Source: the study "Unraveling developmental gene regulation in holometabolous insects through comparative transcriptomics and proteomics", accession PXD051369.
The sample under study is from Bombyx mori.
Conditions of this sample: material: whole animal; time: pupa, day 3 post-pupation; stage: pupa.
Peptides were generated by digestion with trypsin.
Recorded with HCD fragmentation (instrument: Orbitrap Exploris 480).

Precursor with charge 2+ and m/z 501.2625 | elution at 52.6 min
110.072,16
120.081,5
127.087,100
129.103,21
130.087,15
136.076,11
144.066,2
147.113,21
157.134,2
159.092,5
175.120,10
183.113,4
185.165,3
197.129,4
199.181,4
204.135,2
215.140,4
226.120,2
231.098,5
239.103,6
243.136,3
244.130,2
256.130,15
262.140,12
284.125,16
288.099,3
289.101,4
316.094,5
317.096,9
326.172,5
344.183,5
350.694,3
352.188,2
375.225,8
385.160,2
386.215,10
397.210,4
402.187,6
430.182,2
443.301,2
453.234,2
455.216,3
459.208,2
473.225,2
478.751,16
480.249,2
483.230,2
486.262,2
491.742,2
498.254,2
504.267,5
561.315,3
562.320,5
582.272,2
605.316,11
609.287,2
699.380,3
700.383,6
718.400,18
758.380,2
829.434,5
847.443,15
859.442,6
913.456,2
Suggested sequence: (cam)-PELTELDK, probability 80%
Precursor neutral mass: 1000.510 Da
What each peak is: a1 127.087 | y1-H2O 129.103 | y1-NH3 130.087 | y1 147.113 | internal LT-H2O 197.129 | internal LT 215.140 | internal TE 231.098 | internal EL 243.136 | y2-H2O 244.130 | a2 256.130 | y2 262.140 | b2 284.125 | internal ELT-H2O 326.172 | internal ELT 344.183 | y3 375.225 | b3 397.210 | internal TELD 459.208 | internal ELTE 473.225 | b4-H2O 480.249 | y4-H2O 486.262 | b4 498.254 | y4 504.267 | y5 605.316 | b5-H2O 609.287 | y6-H2O 700.383 | y6 718.400 | y7-H2O 829.434 | y7 847.443